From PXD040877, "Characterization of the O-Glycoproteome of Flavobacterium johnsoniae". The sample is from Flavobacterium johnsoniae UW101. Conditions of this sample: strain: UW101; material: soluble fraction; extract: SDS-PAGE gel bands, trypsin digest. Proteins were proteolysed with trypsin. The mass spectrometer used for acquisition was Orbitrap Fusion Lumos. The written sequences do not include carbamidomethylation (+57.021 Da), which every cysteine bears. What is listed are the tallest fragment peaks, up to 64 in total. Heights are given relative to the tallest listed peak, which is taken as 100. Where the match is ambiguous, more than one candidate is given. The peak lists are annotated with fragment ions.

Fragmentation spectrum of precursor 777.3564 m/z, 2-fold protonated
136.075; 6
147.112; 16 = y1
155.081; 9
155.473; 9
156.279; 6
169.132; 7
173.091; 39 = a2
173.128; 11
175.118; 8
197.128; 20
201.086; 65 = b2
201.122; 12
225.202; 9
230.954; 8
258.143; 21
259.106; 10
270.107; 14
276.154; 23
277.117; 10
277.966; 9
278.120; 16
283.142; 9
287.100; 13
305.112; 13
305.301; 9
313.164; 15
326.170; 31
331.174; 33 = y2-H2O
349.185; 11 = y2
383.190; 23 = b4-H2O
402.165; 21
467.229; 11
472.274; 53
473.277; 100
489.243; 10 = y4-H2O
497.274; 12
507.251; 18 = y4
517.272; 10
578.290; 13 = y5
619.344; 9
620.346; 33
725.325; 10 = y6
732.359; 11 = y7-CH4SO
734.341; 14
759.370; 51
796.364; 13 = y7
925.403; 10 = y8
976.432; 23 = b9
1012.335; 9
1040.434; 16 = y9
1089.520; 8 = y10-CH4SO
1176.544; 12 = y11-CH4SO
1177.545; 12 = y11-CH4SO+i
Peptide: AELSLDEAM(+15.99)ASAW(+15.99)K, high
Theoretical neutral mass: 1552.7079 Da; Precursor error: -6.2 ppm; Share of listed intensity explained: 36%; Protein: UDP-glucose 4-epimerase (Fjoh_1728, A5FJ52); Position in protein: 317-330; Species: Flavobacterium johnsoniae; Neutral mass: 1552.698 Da; Residues the ladder does not order: A1-E2, L3-L5, S11-A12